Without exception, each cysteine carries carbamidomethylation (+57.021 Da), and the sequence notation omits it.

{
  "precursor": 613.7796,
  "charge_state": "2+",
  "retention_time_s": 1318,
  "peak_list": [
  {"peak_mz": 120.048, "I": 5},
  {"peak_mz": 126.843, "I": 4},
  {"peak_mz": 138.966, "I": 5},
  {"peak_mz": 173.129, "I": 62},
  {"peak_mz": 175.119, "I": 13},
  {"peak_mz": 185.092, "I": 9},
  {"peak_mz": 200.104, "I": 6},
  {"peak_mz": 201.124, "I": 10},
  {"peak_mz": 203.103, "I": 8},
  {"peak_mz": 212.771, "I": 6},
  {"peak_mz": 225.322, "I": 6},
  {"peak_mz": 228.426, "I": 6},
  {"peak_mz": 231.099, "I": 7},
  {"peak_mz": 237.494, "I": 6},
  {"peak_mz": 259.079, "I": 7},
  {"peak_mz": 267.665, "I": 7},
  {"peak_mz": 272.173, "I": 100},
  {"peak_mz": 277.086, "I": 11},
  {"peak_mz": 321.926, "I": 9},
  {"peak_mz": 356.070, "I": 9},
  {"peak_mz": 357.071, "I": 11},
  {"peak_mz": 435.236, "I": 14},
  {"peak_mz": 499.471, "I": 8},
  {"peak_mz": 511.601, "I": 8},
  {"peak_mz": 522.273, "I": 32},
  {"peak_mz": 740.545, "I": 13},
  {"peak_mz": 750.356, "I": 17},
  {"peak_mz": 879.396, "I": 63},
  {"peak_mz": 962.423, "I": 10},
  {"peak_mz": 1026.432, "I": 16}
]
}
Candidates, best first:
1. SLM(ox)ENNSYPR 99%
Formula: C50H79N15O19S
Calculated monoisotopic mass: 1225.5397 Da
Cleavages seen: 7 of 9
Source protein: Regulator of G-protein signaling 2 (RGS2, P41220)
Neutral mass: 1225.545 Da
Stretches of unproven order: S1-L2
Ion assignments: 173.129: a2; 175.119: y1; 201.124: b2; 272.173: y2; 277.086: M(ox)E internal; 435.236: y3; 522.273: y4; 750.356: y6; 879.396: y7; 1026.432: y8

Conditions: This one is from Homo sapiens. MS2 fragmentation method: HCD.